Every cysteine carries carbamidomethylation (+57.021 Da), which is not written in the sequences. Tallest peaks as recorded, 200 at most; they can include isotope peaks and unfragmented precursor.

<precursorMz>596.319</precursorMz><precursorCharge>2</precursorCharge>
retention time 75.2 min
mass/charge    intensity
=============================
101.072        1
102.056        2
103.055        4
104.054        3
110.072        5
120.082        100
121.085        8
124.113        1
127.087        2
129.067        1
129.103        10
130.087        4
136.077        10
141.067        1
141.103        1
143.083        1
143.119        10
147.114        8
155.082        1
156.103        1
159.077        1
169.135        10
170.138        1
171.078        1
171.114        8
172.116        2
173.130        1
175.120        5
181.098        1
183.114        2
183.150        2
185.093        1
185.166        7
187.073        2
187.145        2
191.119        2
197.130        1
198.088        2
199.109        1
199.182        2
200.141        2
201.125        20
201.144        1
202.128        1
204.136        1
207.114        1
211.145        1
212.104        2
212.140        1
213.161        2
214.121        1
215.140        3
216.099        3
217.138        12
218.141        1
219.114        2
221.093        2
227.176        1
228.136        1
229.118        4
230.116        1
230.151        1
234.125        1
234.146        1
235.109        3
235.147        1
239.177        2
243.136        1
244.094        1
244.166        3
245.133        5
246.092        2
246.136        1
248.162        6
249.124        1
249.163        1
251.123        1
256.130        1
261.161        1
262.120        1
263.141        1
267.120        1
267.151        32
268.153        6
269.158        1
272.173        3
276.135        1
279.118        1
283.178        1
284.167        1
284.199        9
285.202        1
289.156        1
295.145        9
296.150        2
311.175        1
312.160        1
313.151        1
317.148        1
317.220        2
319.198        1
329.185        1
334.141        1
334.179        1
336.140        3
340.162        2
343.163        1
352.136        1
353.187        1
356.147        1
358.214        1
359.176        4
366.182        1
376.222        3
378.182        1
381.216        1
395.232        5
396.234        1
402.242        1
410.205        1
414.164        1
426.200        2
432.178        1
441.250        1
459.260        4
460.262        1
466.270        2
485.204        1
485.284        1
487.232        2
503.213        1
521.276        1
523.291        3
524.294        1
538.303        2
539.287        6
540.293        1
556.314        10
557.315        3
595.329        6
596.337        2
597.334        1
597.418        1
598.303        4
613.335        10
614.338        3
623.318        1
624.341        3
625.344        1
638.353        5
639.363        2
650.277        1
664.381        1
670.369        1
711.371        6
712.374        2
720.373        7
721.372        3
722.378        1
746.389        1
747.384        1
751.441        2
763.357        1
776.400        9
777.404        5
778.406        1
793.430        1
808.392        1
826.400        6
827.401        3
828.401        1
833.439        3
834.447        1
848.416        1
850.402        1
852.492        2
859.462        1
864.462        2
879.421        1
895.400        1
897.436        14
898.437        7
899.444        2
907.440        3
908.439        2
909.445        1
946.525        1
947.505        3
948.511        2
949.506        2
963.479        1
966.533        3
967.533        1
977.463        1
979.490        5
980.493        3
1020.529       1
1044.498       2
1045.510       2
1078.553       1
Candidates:
1. GILMYGPPGTGK at M+1 | 0.90
2. IMNLPNQFSK | 0.05
The fragments do not clearly separate these candidates.
Modified residues: none | Formula: C54H87N13O15S
Fragment annotation for the leading candidate: 613.335: y7, 556.314: y6, 136.077: Y immonium, 143.119: a2, 129.103: y1-H2O, 776.400: y8, 284.199: b3, 171.114: b2, 147.114: y1, 539.287: y6-NH3, 777.404: y8 M+1, 130.087: y1-NH3, 459.260: y5, 557.315: y6 M+1, 614.338: y7 M+1, 104.054: M immonium, 907.440: y9, 172.116: b2 M+1, 538.303: y6-H2O, 908.439: y9 M+1, 285.202: b3 M+1, 460.262: y5 M+1, 540.293: y6-NH3 M+1, 204.136: y2, 1020.529: y10, 441.250: y5-H2O, 778.406: y8 M+2, 909.445: y9 M+2
Apparently also in the isolation window: FFADSTGAFTK (2+, m/z 596.29): 248.162: y2, 295.145: b2, 366.182: b3, 395.232: y3, 466.270: y4, 523.291: y5, 624.341: y6, 711.371: y7, 826.400: y8, 897.436: y9

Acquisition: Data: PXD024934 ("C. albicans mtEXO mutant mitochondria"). The sample originates from Candida albicans. The sample: material: isolated mitochondria; extract: FASP trypsin digest. Digestion enzyme: trypsin. Spectra from LTQ Orbitrap Elite, fragmentation method HCD.